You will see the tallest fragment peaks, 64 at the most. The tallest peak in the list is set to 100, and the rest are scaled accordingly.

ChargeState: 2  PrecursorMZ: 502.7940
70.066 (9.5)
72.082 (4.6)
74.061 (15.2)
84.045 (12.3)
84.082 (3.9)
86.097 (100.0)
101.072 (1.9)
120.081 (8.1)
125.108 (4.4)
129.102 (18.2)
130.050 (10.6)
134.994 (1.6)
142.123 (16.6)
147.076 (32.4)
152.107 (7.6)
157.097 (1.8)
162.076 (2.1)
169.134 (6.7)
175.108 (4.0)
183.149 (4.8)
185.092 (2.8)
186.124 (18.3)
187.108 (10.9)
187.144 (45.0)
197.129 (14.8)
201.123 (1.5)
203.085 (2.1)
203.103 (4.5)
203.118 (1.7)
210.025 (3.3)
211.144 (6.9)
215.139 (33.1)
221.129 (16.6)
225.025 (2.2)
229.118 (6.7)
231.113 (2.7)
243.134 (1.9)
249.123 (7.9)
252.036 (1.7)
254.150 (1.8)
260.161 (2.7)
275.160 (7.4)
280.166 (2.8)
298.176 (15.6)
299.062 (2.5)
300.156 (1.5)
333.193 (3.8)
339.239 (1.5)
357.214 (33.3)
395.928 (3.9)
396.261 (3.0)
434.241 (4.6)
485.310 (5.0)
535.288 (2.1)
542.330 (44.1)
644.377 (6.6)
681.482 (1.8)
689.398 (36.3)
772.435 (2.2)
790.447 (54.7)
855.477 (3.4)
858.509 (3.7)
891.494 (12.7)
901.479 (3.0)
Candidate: LTTFGKPIQ [almost certain, 99%]
Mods: none | Elemental formula: C47H77N11O13 | Monoisotopic mass: 1003.5702 Da | Error: +3.2 ppm | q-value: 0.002 | Source protein: G-protein coupled receptors family 1 profile domain-containing protein (GEV33_008039, A0A8J6HI08) | Precursor neutral mass: 1003.573 Da
Peak annotations: {"y1": 147.08, "y2": 260.16, "y3": 357.21, "y4": 485.31, "y5": 542.33, "y6": 689.40, "y7": 790.45, "y8": 891.49, "b2": 215.14, "b8": 858.51, "y1-NH3": 130.05, "y2-NH3": 243.13, "y7-H2O": 772.44, "b2-H2O": 197.13, "b3-H2O": 298.18, "a2": 187.14, "int(TT-CO)": 175.11, "int(PI-CO)": 183.15, "int(TT-H2O)": 185.09, "int(GK)": 186.12, "int(TT)": 203.10, "int(PI)": 211.14, "int(TF-CO)": 221.13, "int(TF-H2O)": 231.11, "int(TF)": 249.12, "int(FGK)": 333.19, "int(KPI)": 339.24, "int(GKPI)": 396.26, "int(TFGK)": 434.24, "imm P": 70.07, "imm T": 74.06, "imm Q-NH3": 84.05, "imm K-NH3": 84.08, "imm L/I": 86.10, "imm Q": 101.07, "imm F": 120.08}

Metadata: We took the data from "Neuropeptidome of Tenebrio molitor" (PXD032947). Sample source (organism): Tenebrio molitor. Proteolytic digestion was not part of the sample preparation. Instrument used: Q Exactive.